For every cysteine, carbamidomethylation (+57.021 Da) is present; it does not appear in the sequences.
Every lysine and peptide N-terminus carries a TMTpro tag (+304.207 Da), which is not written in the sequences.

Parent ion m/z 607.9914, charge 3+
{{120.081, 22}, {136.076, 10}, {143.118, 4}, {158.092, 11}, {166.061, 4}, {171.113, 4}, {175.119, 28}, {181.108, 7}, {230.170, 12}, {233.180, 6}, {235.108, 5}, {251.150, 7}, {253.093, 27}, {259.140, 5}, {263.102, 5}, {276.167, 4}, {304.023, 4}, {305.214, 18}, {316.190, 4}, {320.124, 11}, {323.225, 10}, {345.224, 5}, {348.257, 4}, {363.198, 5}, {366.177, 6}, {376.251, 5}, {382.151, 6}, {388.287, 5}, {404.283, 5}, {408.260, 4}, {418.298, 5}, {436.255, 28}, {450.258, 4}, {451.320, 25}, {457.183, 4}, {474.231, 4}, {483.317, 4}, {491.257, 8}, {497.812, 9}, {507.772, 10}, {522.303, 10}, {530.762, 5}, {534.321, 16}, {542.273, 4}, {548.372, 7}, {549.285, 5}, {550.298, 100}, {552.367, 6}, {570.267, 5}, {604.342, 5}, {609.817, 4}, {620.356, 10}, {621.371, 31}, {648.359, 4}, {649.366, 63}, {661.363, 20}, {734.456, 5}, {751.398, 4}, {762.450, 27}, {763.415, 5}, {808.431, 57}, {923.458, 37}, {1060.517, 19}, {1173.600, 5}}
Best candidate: MNVLHDFGIQSTR
Certainty: 0.99
Elemental formula: C73[13C]7H129N21[15N]2O23S
Error: -0.2 ppm
Share of listed intensity explained: 76%
Bond coverage: 12 of 12
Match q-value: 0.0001
Protein match: Glucose-6-phosphatase catalytic subunit 1 (G6pc1, P43428)
Residues: 5-17
Organism: Rattus norvegicus
Measured neutral mass: 1820.952 Da
Peak labels:
{{120.081, 22} = immonium F, {136.076, 10} = n/a, {143.118, 4} = int(GI-CO), {158.092, 11} = y1-NH3, {166.061, 4} = n/a, {171.113, 4} = int(GI), {175.119, 28} = y1, {181.108, 7} = n/a, {230.170, 12} = n/a, {233.180, 6} = n/a, {235.108, 5} = int(DF-CO), {251.150, 7} = int(LH), {253.093, 27} = int(HD), {259.140, 5} = y2-NH3, {263.102, 5} = int(DF), {276.167, 4} = y2, {304.023, 4} = n/a, {305.214, 18} = tag ion, {316.190, 4} = n/a, {320.124, 11} = int(DFG), {323.225, 10} = n/a, {345.224, 5} = n/a, {348.257, 4} = n/a, {363.198, 5} = y3, {366.177, 6} = int(LHD), {376.251, 5} = n/a, {382.151, 6} = n/a, {388.287, 5} = n/a, {404.283, 5} = n/a, {408.260, 4} = a1, {418.298, 5} = n/a, {436.255, 28} = b1, {450.258, 4} = b5++, {451.320, 25} = n/a, {457.183, 4} = int(HDFG), {474.231, 4} = y4-NH3, {483.317, 4} = n/a, {491.257, 8} = y4, {497.812, 9} = n/a, {507.772, 10} = b6++, {522.303, 10} = a2, {530.762, 5} = y9++, {534.321, 16} = n/a, {542.273, 4} = n/a, {548.372, 7} = n/a, {549.285, 5} = n/a, {550.298, 100} = b2, {552.367, 6} = n/a, {570.267, 5} = n/a, {604.342, 5} = y5, {609.817, 4} = b8++, {620.356, 10} = n/a, {621.371, 31} = a3, {648.359, 4} = n/a, {649.366, 63} = b3, {661.363, 20} = y6, {734.456, 5} = a4, {751.398, 4} = n/a, {762.450, 27} = b4, {763.415, 5} = n/a, {808.431, 57} = y7, {923.458, 37} = y8, {1060.517, 19} = y9, {1173.600, 5} = y10}

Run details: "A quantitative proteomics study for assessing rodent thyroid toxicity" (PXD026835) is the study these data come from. In terms of species, the sample is from Rattus norvegicus. Sample conditions: strain: Wistar (RjHan:WI), male; material: liver; fraction: 2. For digestion, trypsin was used. Spectra were acquired by HCD fragmentation; the instrument was Q Exactive HF.